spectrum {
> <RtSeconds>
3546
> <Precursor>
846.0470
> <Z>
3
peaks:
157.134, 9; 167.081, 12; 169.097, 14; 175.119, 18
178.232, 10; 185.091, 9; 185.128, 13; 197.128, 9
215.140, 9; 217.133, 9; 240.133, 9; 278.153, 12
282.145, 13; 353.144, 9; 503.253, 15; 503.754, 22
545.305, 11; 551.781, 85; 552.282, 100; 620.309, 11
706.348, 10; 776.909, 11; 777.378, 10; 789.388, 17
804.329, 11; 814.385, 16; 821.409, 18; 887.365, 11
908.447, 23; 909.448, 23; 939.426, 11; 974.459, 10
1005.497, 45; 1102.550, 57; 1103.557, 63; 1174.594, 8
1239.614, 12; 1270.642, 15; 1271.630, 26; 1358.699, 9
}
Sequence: GPES[Phospho]PQKTPPS[Phospho]PAPPSFEEQLR
Assignment confidence: 45%
Other candidates: GPES[Phospho]PQKT[Phospho]PPSPAPPSFEEQLR, probability 40%
Protein's organism: Mus musculus | Observed mass: 2535.119 Da
Fragment matches for the leading candidate:
- internal-PS-H2O, 167.081
- internal-PA, 169.097
- y1, 175.119
- internal-PS, 185.091
- internal-PPS, 282.145
- b4-H3PO4, 353.144
- y8²⁺, 503.253
- y4, 545.305
- y9²⁺, 551.781
- y9²⁺ M+1, 552.282
- b7-H3PO4, 706.348
- b7, 804.329
- y6, 821.409
- b8-H2O, 887.365
- y7, 908.447
- y7 M+1, 909.448
- y8, 1005.497
- y9, 1102.550
- y9 M+1, 1103.557
- y11, 1270.642

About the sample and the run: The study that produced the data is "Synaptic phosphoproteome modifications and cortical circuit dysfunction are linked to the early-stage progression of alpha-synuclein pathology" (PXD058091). Organism of origin: Mus musculus. Sample details: strain: C57; material: sensorimotor cortex homogenate; treatment: monomeric alpha-synuclein (control); time: 3 months post-injection; extract: phosphopeptide enrichment (PolyMAC). Proteins were cut into peptides with trypsin. For these measurements the instrument was Orbitrap Fusion Lumos and fragmentation was done by HCD.